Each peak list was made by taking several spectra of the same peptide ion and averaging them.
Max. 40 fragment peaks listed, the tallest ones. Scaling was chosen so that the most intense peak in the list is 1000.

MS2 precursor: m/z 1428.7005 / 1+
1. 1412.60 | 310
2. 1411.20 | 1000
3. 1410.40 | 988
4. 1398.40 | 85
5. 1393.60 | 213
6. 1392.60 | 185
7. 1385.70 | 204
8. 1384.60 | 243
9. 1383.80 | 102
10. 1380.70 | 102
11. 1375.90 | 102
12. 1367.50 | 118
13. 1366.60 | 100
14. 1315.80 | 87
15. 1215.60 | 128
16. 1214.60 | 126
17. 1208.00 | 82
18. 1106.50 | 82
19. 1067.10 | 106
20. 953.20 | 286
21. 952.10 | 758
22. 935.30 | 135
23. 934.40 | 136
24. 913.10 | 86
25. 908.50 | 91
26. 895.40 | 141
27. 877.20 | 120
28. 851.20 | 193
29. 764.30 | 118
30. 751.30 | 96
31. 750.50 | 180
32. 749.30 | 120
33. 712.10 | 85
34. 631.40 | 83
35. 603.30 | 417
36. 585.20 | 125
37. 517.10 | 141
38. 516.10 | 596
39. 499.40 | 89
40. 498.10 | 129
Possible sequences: {"LTFDTTFSPNTGK": "confident, 99%"}
Modified residues: none
Explained intensity: 48%
Bond coverage: 5 of 12
Protein's organism: Rattus norvegicus
Order taken from the database: L1-T2, F3-D4, T6-F7, P9-K13
Peak labels:
516.10  y5
603.30  y6 +S
851.20  y8 +TF
952.10  y9 +T
1214.60  y11 +FD
498.10  y5-18
585.20  y6-18
934.40  y9-18
895.40  b8-18
1106.50  b10-18
1410.40  precursor-18
517.10  y5+i
953.20  y9+i

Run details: The biological material was derived from Rattus norvegicus. The spectra were recorded with CID fragmentation. The fragment scans are low resolution (about ±0.5 m/z).